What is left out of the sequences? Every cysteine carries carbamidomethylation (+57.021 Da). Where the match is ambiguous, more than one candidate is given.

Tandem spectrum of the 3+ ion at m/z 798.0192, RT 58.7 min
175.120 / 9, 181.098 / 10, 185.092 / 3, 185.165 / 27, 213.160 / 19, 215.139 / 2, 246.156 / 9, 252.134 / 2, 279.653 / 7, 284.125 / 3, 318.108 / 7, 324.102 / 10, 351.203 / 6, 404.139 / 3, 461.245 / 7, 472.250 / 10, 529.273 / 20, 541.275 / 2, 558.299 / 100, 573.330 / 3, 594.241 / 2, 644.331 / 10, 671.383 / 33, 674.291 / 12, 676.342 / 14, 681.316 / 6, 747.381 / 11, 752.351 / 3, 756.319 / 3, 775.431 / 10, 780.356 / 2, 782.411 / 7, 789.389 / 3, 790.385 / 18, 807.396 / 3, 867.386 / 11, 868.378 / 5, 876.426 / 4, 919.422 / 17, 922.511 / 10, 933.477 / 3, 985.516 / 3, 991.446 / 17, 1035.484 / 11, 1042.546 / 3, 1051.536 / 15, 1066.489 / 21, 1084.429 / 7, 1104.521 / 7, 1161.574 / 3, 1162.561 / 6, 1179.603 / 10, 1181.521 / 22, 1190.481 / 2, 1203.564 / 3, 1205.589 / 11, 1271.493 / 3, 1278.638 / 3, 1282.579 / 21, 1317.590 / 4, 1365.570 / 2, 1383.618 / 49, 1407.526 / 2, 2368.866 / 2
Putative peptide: YCPPGVSNEADCGWQLPSGAAR
Probability correct: 99%
Lower-ranked matches: none in contention
Mods: only the fixed ones; Precursor mass error: -0.6 ppm; Matched intensity: 33%; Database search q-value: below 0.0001; From protein: DUF3176 domain containing protein (SMACR_07646, A0A8S8ZSX9); Location: 415-436
Fragment ions: 558.30 is y6, 671.38 is y7, 674.29 is b6, 324.10 is b2, 246.16 is y2, 175.12 is y1, 279.65 is y6^2, 782.41 is y8-NH3, 461.25 is y5, 351.20 is internal PPGV, 1317.59 is y12, 1042.55 is y10, 985.52 is y9, 404.14 is internal CGW, 1407.53 is b13, 252.13 is internal PPG, 1190.48 is b11, 541.28 is y6-NH3

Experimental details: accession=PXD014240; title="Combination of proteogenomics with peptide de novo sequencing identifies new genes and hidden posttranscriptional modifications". The sample was sourced from Sordaria macrospora. Recorded for this sample: strain: R19027 (wild type); genotype: wild type; genome: PRJNA391581; material: mycelium; time: 7 days; medium: BMM liquid medium; method: trypsin digestion, pH 8. Digestion: trypsin.